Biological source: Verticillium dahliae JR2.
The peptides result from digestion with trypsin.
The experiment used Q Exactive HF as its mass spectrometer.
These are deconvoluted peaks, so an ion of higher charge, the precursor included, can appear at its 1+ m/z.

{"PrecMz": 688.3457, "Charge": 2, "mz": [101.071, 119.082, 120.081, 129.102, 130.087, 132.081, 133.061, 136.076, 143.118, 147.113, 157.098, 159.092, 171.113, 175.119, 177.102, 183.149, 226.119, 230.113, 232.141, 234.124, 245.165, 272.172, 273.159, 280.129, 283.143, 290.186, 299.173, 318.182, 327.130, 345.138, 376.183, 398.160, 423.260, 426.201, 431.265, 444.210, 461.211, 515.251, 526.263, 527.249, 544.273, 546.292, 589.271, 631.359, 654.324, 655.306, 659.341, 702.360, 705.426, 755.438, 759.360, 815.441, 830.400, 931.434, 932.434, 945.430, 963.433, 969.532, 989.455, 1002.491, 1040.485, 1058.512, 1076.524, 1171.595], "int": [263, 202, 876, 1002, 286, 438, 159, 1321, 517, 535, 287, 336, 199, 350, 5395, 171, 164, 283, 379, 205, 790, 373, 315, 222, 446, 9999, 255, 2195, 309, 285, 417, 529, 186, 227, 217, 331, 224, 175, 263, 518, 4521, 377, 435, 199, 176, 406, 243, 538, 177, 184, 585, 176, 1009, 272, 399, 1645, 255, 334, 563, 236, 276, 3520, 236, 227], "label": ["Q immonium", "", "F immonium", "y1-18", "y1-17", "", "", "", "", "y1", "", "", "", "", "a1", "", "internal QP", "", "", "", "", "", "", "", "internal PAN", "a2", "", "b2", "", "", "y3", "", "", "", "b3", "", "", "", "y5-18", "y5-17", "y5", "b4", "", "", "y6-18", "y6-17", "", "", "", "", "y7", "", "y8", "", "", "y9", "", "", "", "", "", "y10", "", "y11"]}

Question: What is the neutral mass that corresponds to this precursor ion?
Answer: The expression (m/z − 1.00728) × 2 evaluates to 1374.677 Da.

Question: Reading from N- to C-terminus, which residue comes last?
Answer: Lysine (K).

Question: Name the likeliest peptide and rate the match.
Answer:
1. [+57.0215]-FIIDASQPANDK, 0.85